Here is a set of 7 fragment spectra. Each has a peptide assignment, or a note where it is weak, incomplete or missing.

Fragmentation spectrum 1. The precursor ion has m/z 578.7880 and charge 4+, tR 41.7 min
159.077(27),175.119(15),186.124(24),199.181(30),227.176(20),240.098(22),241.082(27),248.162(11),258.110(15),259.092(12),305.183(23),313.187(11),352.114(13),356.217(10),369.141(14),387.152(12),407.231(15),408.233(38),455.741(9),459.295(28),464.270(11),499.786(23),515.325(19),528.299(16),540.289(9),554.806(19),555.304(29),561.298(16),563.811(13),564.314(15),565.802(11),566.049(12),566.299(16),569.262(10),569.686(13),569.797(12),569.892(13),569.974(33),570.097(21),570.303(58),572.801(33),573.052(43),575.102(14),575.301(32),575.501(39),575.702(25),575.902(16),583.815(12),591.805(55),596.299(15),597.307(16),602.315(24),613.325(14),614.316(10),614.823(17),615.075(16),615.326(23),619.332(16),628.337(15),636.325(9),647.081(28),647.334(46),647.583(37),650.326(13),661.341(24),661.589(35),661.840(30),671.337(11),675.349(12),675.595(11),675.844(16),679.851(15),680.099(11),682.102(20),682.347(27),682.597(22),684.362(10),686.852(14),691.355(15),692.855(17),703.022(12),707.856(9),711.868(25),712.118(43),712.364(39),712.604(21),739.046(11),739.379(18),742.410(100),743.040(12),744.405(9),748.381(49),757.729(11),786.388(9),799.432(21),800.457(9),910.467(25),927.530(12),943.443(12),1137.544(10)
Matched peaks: y_4 = 459.30 | y_7 +PGE = 742.41 | y_9 +GK = 927.53 | y_9 2+ = 464.27 | y_10 2+ +A = 499.79 | y_11 2+ +Q = 563.81 | y_12 2+ +E = 628.34 | y_13 2+ +E = 692.86 | b_2 +IL = 227.18 | b_3 +E = 356.22 | b_5 +QE = 613.33 | y_11-H2O 2+ = 554.81 | y_11-NH3 2+ = 555.30 | y_12-H2O 2+ = 619.33 | b_5-NH3 = 596.30 | a_2 = 199.18 | y_11 2+ isotope = 564.31
Sequence: ILEQEEE(cam)EEQAGKPGEPSKK, probability 0.30 or ILEQEE(cam)EEEQAGKPGEPSKK, probability 0.30 or ILEQEEEE(cam)EQAGKPGEPSKK, probability 0.05 or another sequence or form, probability 0.35
Observed mass: 2311.123 Da

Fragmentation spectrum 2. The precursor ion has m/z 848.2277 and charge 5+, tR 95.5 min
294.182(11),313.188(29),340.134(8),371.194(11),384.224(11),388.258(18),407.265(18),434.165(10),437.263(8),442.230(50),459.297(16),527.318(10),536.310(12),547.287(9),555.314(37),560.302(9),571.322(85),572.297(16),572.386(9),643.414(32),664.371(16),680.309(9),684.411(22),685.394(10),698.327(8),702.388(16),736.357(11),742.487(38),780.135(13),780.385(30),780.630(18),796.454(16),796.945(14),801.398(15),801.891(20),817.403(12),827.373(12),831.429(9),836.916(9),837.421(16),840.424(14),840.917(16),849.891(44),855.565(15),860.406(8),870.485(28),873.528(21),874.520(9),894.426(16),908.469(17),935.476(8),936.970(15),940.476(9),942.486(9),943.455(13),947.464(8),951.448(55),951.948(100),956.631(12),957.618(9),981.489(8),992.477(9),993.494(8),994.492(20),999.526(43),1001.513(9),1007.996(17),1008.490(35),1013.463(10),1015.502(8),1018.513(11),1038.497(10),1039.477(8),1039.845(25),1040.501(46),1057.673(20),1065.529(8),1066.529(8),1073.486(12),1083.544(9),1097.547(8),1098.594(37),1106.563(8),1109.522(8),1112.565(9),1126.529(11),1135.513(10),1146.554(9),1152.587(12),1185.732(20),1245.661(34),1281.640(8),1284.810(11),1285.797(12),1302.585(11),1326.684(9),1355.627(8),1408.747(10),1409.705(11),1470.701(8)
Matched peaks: y_4 = 388.26 | y_5 +A = 459.30 | y_6 +L = 572.39 | y_7 +A = 643.41 | y_8 +V = 742.49 | y_9 +L = 855.57 | y_10 +T = 956.63 | y_11 +T = 1057.67 | y_12 +Q = 1185.73 | y_13 +V = 1284.81 | b_3 +AIQ = 313.19 | b_4 +A = 384.22 | b_5 +Y = 547.29 | b_10 = 1097.55 | b_14 2+ = 801.40 | b_15 2+ +A = 836.92 | b_17 2+ +ND = 951.45 | b_18 2+ +L = 1008.00 | b_9-H2O = 942.49 | b_9-NH3 = 943.46 | b_15 2+ isotope = 837.42 | b_17 2+ isotope = 951.95 | b_18 2+ isotope = 1008.49
Sequence: AIQAYGMKPHDIFEANDLFEN(deam)GNM(ox)TQVQTTLVALAGLAK, probability 0.40 or AIQAYGMKPHDIFEAN(deam)DLFENGNM(ox)TQVQTTLVALAGLAK, probability 0.30 or AIQAYGMKPHDIFEANDLFENGN(deam)M(ox)TQVQTTLVALAGLAK, probability 0.05 or AIQAYGMKPHDIFEANDLFENGNM(ox)TQVQTTLVALAGLAK via the M+1 peak, probability 0.05 or another sequence or form, probability 0.20
Observed mass: 4236.102 Da

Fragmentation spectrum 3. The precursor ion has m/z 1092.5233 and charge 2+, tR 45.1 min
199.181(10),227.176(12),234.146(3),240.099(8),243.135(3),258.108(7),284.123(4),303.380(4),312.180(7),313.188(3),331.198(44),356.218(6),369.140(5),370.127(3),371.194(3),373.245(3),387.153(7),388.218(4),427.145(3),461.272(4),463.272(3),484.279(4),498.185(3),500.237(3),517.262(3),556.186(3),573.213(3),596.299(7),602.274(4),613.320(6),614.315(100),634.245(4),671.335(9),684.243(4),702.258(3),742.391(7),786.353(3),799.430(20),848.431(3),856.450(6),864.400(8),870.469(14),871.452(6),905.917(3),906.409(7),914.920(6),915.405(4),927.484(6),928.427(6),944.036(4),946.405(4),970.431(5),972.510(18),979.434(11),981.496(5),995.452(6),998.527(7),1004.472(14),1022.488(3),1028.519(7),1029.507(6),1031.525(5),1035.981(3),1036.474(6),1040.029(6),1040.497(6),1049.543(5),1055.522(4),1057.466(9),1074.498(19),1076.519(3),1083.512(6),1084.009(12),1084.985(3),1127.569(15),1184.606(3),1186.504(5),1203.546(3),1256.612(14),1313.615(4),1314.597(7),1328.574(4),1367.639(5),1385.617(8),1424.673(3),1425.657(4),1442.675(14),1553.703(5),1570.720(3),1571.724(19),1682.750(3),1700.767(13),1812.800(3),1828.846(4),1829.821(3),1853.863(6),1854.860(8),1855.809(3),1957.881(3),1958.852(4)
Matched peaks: y_2 +SK = 234.15 | y_3 +P = 331.20 | y_5 +GE = 517.26 | y_6 +P = 614.32 | y_8 +GK = 799.43 | y_9 +A = 870.47 | y_10 +Q = 998.53 | y_11 +E = 1127.57 | y_12 +E = 1256.61 | y_13 +E(cam) = 1442.68 | y_14 +E = 1571.72 | y_14 2+ = 786.35 | y_15 +E = 1700.77 | y_16 +Q = 1828.85 | y_16 2+ = 914.92 | y_17 +E = 1957.88 | y_17 2+ = 979.43 | y_18 2+ +L = 1035.98 | b_2 +IL = 227.18 | b_3 +E = 356.22 | b_4 +Q = 484.28 | b_5 +E = 613.32 | b_7 +EE(cam) = 928.43 | b_8 +E = 1057.47 | b_9 +E = 1186.50 | b_11 +QA = 1385.62 | b_13 +GK = 1570.72 | b_16 +PGE = 1853.86 | y_3-H2O = 313.19 | y_5-NH3 = 500.24 | y_10-NH3 = 981.50 | y_13-H2O = 1424.67 | y_13-NH3 = 1425.66 | y_15-H2O = 1682.75 | y_16-H2O 2+ = 905.92 | y_16-NH3 2+ = 906.41 | y_17-H2O 2+ = 970.43 | b_5-NH3 = 596.30 | b_13-NH3 = 1553.70 | a_2 = 199.18 | precursor-H2O 2+ = 1083.51 | precursor-NH3 2+ = 1084.01 | internal EQ-H2O = 240.10 | internal LE = 243.14 | internal EQ = 258.11 | internal PGE = 284.12 | internal EQE-H2O = 369.14 | internal LEQ = 371.19 | internal EQE = 387.15 | internal QEEE(cam) = 573.21 | y_18 2+ isotope = 1036.47 | b_16 isotope = 1854.86
Sequence: ILEQEEE(cam)EEQAGKPGEPSK, probability 0.75 or another sequence or form, probability 0.25
Observed mass: 2183.032 Da

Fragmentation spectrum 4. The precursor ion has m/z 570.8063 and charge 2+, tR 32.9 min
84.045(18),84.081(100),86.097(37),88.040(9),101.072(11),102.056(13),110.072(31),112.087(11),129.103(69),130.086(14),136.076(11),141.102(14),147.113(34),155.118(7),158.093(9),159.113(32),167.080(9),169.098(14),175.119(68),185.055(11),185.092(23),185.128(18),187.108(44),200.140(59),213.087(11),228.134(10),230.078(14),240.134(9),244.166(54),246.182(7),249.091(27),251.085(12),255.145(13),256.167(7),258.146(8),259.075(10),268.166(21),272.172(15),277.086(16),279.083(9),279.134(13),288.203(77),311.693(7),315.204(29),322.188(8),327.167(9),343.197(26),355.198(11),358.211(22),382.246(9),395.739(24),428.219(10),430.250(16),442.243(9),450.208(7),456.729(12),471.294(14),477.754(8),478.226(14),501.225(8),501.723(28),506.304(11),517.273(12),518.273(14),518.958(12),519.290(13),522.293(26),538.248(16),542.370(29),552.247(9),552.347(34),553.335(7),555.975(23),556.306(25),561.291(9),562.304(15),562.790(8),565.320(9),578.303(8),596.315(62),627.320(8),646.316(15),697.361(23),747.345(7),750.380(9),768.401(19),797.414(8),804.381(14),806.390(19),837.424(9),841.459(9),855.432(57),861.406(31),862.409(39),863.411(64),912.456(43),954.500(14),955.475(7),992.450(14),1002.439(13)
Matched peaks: y_1 +K = 147.11 | y_3 +H(cam)T = 442.24 | y_5 +PG = 596.32 | y_6 +T = 697.36 | y_7 +A = 768.40 | y_8 +S = 855.43 | y_8 2+ = 428.22 | y_9 +V = 954.50 | y_9 2+ = 477.75 | b_2 +VS = 187.11 | y_1-H2O = 129.10 | y_1-NH3 = 130.09 | y_5-H2O = 578.30 | y_8-H2O = 837.42 | b_2-H2O = 169.10 | b_3-H2O = 268.17 | b_4-H2O = 355.20 | a_2 = 159.11 | internal VSA-H2O = 240.13 | internal VSA = 258.15 | internal ATPG = 327.17 | internal TPGH(cam) = 450.21 | imm K-NH3 = 84.08 | imm H = 110.07
Sequence: VSVSATPGH(cam)TK, probability 0.70 or another sequence or form, probability 0.30
Observed mass: 1139.598 Da

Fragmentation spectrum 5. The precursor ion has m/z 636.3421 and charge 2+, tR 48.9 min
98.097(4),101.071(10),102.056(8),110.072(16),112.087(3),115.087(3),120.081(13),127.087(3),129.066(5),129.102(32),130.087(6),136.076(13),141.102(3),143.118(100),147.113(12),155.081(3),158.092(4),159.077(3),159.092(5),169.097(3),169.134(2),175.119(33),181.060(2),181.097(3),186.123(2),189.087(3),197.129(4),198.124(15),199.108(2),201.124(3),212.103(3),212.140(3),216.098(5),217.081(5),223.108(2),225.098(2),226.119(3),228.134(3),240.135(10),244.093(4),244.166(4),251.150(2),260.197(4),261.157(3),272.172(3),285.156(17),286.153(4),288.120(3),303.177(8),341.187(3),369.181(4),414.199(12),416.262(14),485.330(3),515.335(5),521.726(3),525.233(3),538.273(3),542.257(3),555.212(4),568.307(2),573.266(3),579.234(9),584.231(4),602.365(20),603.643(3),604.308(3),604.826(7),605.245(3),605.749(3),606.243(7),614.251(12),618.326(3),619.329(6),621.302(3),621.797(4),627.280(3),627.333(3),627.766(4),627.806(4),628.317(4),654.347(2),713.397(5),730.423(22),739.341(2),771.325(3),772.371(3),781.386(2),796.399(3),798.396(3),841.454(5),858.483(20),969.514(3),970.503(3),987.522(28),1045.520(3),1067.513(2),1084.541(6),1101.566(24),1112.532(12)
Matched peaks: y_1 +R = 175.12 | y_2 +Q = 303.18 | y_3 +L = 416.26 | y_4 +V = 515.34 | y_5 +S = 602.37 | y_6 +Q = 730.42 | y_7 +Q = 858.48 | y_8 +E = 987.52 | y_9 +N = 1101.57 | b_2 +(cam)-LN = 285.16 | b_3 +E = 414.20 | b_4 +Q = 542.26 | y_1-NH3 = 158.09 | y_2-NH3 = 286.15 | y_6-NH3 = 713.40 | y_7-NH3 = 841.45 | y_8-NH3 = 970.50 | y_9-NH3 = 1084.54 | b_4-NH3 = 525.23 | b_6-H2O = 739.34 | a_1 = 143.12 | precursor-H2O 2+ = 627.33 | internal QS = 216.10 | internal NE = 244.09 | imm Q = 101.07 | imm E = 102.06 | imm R-NH3 = 112.09
Sequence: (cam)-LNEQQSVLQR, probability 0.85 or another sequence or form, probability 0.15
Molecular formula: C52H90N18O19; Observed mass: 1270.670 Da

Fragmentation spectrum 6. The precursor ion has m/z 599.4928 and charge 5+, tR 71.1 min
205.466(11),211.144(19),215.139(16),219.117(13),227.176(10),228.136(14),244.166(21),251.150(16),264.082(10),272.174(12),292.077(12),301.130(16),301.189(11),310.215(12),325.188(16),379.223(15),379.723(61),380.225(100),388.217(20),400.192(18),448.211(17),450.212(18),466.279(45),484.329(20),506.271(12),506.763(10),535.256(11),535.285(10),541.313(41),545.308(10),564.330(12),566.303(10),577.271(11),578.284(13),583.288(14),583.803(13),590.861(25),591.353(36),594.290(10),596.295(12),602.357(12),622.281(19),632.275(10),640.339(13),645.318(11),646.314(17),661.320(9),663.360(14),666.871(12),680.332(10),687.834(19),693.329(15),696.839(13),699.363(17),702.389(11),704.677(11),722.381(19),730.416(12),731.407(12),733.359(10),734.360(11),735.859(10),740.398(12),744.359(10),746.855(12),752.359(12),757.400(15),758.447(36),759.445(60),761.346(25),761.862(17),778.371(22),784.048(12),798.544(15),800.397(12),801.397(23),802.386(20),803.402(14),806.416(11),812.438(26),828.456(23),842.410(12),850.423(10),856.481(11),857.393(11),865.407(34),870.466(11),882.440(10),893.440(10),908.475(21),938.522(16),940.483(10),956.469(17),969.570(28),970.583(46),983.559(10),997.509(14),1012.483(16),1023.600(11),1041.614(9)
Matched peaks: y_2 +PK = 244.17 | y_3 +G = 301.19 | y_4 +S = 388.22 | y_5 +F = 535.29 | y_7 +DQ = 778.37 | y_8 +S = 865.41 | y_9 +F = 1012.48 | y_12 2+ +SVH(cam) = 696.84 | y_13 2+ +E = 761.35 | y_18 3+ = 704.68 | y_20 3+ +TH = 784.05 | b_7 = 882.44 | b_11 2+ = 680.33 | b_13 2+ +IE = 801.40 | b_16 3+ +SVH(cam) = 661.32 | y_6-NH3 = 646.31 | y_12-H2O 2+ = 687.83 | y_13-H2O 2+ = 752.36 | a_2 = 219.12
Sequence: M(ox)VHFLTHYADKIESVH(cam)FSDQFSGPK, probability 0.65 or another sequence or form, probability 0.35
Observed mass: 2992.428 Da

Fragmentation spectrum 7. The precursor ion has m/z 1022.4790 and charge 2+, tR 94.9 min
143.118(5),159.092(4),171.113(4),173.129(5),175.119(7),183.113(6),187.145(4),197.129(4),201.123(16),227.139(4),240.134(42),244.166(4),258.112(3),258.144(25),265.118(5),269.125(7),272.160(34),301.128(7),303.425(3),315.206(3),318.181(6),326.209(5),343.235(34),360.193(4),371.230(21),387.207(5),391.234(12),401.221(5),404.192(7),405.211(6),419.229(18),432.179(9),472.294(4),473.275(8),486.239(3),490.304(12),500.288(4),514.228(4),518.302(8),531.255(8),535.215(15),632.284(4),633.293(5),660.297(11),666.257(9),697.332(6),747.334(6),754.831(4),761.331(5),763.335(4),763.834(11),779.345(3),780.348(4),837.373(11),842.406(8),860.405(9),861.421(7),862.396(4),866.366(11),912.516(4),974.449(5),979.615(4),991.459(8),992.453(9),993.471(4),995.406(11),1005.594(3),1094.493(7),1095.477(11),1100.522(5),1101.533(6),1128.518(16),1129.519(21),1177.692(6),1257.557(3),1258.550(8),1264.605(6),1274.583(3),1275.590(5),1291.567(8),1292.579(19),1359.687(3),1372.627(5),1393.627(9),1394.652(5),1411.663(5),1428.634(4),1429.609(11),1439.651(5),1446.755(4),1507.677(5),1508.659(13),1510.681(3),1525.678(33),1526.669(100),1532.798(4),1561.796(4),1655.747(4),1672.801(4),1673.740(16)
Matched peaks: y_4 = 535.22 | y_5 +M = 666.26 | y_6 +I = 779.35 | y_7 +S = 866.37 | y_8 +E = 995.41 | y_9 +V = 1094.49 | y_10 +Y = 1257.56 | y_12 +GN(deam) = 1429.61 | y_13 +P = 1526.67 | y_13 2+ = 763.83 | y_14 +F = 1673.74 | y_14 2+ = 837.37 | b_2 +VT = 201.12 | b_3 +G = 258.14 | b_4 +L = 371.23 | b_5 +F = 518.30 | y_6-H2O = 761.33 | y_13-H2O = 1508.66 | y_13-H2O 2+ = 754.83 | y_14-H2O = 1655.75 | b_2-H2O = 183.11 | b_3-H2O = 240.13 | b_5-H2O = 500.29 | a_2 = 173.13 | a_4 = 343.24 | a_5 = 490.30 | internal TGL = 272.16 | internal GLF = 318.18
Sequence: VTGLFPGN(deam)YVESIMHYTD, probability 0.95
Molecular formula: C93H134N20O30S; Observed mass: 2042.943 Da

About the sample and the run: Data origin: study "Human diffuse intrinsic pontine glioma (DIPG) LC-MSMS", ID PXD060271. The sample originates from Homo sapiens. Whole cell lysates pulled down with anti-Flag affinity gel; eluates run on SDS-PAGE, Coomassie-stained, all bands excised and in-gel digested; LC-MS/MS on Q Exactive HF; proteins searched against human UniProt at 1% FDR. Digestion of the proteins employed trypsin. Fragment spectra were generated by HCD and measured on Q Exactive HF.